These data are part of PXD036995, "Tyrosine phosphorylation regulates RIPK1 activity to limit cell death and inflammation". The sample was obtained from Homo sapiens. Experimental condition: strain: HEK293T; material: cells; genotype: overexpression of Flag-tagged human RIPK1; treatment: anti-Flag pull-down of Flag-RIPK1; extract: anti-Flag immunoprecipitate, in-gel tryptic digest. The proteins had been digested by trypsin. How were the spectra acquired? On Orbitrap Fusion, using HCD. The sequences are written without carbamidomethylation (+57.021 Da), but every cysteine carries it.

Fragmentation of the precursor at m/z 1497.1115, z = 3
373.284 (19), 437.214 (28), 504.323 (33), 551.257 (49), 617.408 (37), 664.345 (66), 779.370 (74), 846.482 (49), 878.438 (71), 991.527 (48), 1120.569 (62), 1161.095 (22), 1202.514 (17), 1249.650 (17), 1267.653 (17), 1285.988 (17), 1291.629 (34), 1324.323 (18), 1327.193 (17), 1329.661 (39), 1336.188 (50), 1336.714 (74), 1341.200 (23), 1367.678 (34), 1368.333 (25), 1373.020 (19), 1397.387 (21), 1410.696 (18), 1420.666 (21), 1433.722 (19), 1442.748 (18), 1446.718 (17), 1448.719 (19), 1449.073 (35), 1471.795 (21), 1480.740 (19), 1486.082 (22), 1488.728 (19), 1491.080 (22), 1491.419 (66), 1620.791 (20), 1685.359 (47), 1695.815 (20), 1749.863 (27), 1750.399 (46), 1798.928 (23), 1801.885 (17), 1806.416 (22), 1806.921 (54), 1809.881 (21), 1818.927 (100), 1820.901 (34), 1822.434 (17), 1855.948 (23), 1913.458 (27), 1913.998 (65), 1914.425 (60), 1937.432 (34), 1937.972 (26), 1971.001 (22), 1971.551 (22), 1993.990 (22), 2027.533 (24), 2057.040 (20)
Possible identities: {"LGEHNIDVLEGNEQFINAAK[Methyl]IITHPNFNGNTLDNDIMLIK": "35%"}
Neutral mass: 4488.313 Da
Ions assigned: 1818.927 y16+; 779.370 b7+; 878.438 b8+; 1491.419 p-NH3+++; 664.345 b6+; 1120.569 b10+; 1806.921 y32++ isotope; 1336.188 b24++; 551.257 b5+; 846.482 y7+; 991.527 b9+; 1685.359 y30++; 1329.661 y12-NH3+; 617.408 y5+; 1291.629 b12+; 504.323 y4+; 437.214 b4+; 1749.863 y31++; 1913.458 y34++; 1937.972 y17-H2O+; 1855.948 y33++; 1341.200 y24++; 1806.416 y32++; 1491.080 p-H2O+++; 1993.990 b18+; 1397.387 y37+++; 1420.666 b13+; 1695.815 b15+; 2057.040 y18+; 373.284 y3+; 1442.748 y13-H2O+; 1822.434 b33++; 1327.193 b24-H2O++; 1267.653 b23++; 1801.885 y16-NH3+